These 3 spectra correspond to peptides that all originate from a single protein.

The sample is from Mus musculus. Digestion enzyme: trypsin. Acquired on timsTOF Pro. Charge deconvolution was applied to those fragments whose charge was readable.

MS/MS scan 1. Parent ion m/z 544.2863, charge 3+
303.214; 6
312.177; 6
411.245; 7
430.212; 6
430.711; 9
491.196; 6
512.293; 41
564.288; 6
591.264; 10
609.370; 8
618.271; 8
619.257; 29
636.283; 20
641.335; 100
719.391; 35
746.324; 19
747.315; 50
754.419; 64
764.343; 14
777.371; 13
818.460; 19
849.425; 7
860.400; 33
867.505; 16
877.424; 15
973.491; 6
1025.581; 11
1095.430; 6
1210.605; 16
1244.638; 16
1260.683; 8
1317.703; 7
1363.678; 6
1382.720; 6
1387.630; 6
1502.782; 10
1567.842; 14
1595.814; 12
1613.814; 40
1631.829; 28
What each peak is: 312.177 = y_2 | 411.245 = y_3 | 512.293 = y_4 | 641.335 = y_5 | 754.419 = y_6 | 867.505 = y_7 | 1260.683 = y_11 | 1317.703 = y_12 | 1502.782 = y_14 | 636.283 = b_7 | 764.343 = b_8 | 877.424 = b_9 | 491.196 = b_5-NH3 | 618.271 = b_7-H2O | 619.257 = b_7-NH3 | 746.324 = b_8-H2O | 747.315 = b_8-NH3 | 860.400 = b_9-NH3 | 430.212 = b_9-H2O²⁺ | 973.491 = b_10-NH3 | 849.425 = a_9
Suggested sequence: QGQGHGAQLLETVHR [99%]

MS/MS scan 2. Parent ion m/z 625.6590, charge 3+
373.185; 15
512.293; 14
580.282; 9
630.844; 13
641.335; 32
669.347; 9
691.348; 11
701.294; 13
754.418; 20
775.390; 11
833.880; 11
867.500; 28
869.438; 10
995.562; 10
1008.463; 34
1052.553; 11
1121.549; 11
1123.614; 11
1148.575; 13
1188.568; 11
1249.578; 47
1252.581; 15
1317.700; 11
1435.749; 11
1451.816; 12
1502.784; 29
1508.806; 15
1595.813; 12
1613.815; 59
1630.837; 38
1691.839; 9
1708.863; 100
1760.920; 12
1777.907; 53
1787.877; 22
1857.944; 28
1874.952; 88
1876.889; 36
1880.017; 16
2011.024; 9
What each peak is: 512.293 = y_4 | 641.335 = y_5 | 754.418 = y_6 | 867.500 = y_7 | 995.562 = y_8 | 1123.614 = y_10 | 630.844 = y_11²⁺ | 1317.700 = y_12 | 1502.784 = y_14 | 1630.837 = y_15 | 1777.907 = y_16 | 373.185 = b_3 | 1008.463 = b_10 | 1121.549 = b_11 | 1613.815 = y_15-NH3 | 1874.952 = precursor
Suggested sequence: PFQGQGHGAQLLETVHR [99%]

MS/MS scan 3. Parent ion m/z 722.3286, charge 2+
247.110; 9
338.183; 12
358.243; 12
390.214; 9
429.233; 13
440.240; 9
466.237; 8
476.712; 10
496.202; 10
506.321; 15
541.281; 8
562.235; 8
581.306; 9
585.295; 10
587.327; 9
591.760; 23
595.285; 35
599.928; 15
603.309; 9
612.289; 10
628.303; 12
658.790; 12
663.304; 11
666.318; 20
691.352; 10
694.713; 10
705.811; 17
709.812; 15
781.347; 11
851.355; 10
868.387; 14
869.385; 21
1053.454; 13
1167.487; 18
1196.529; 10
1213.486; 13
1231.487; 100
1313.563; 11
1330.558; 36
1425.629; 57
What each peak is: 338.183 = y_2 | 466.237 = y_3 | 595.285 = y_4 | 666.318 = y_5 | 781.347 = y_6 | 868.387 = y_7 | 1231.487 = y_10 | 1330.558 = y_11 | 429.233 = b_4 | 663.304 = b_6 | 851.355 = y_7-NH3 | 1167.487 = y_10-CH4SO | 1213.486 = y_10-H2O
Suggested sequence: LVTDM[Oxidation]SDAEQYR [99%]

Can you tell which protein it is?
Histone acetyltransferase type B catalytic subunit (Hat1, Q8BY71).

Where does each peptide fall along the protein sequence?
PFQGQGHGAQLLETVHR (243-259), QGQGHGAQLLETVHR (245-259), LVTDMSDAEQYR (335-346).

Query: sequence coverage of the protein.
That is 29 of 416 residues, so 7%.